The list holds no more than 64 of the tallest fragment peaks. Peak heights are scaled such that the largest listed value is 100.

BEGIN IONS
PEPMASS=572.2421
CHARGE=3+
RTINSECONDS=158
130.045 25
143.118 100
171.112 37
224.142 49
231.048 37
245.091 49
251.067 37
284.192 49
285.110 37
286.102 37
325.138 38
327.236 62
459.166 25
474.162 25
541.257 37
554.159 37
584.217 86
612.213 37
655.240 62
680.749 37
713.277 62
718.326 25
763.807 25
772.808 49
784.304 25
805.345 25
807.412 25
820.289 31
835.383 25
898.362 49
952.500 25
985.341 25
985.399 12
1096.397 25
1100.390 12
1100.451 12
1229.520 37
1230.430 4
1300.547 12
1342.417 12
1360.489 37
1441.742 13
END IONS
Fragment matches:
y3 +C[Glutathione]GK 612.213
y5 +AT 784.304
y10 1360.489
y10++ 680.749
y12++ +LA 772.808
b2 +GI 171.112
b3 +L 284.192
y8-H2O 1096.397
y12-H2O++ 763.807
a2 143.118
Match: GILAMDESNATC[Glutathione]GK
Confidence in the match: very low, 30%
Measured neutral mass: 1713.704 Da

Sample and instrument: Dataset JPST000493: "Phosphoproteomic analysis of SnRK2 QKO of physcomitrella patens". Conditions of this sample: organism: Physcomitrella patens. The enzyme used for digestion was trypsin. The data come from TripleTOF 5600.